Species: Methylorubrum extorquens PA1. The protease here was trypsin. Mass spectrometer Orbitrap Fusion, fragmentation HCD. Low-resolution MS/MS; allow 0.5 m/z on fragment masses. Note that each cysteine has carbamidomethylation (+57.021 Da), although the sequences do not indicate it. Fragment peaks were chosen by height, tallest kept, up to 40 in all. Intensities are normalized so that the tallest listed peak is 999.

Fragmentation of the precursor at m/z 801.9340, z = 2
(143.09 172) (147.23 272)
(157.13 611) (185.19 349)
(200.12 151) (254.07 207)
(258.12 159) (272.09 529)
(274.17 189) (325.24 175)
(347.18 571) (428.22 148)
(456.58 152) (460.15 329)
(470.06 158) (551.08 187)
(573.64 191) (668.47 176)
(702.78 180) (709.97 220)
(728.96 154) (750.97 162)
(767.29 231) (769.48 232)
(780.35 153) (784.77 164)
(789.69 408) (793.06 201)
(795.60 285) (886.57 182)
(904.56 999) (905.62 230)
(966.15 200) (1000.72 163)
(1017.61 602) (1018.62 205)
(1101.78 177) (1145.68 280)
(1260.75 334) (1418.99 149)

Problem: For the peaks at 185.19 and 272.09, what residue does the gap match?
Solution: Observed difference: 86.90. Matching residue: serine (S). Residue mass: 87.03.

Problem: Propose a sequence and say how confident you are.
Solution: ALSADQLSDELISLK
Certainty: very strong

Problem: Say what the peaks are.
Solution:
| m/z | ion |
|---|---|
| 147.23 | y1 +K |
| 347.18 | y3 +SL |
| 460.15 | y4 +I |
| 702.78 | y6 +EL |
| 904.56 | y8 +SD |
| 1017.61 | y9 +L |
| 1145.68 | y10 +Q |
| 1260.75 | y11 +D |
| 1418.99 | y13 +SA |
| 709.97 | y13²⁺ |
| 185.19 | b2 +AL |
| 272.09 | b3 +S |
| 886.57 | y8-H2O |
| 1000.72 | y9-NH3 |
| 254.07 | b3-H2O |
| 325.24 | b4-H2O |
| 769.48 | b8-NH3 |
| 157.13 | a2 |
| 573.64 | y5 or y10²⁺ |
| 793.06 | parent-H2O²⁺ |
| 905.62 | y8+i |
| 1018.62 | y9+i |

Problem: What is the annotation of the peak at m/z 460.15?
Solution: The peak at m/z 460.15 belongs to y4, i.e. the last 4 residues (ISLK), charge 1+.

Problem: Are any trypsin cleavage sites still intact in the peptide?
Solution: None.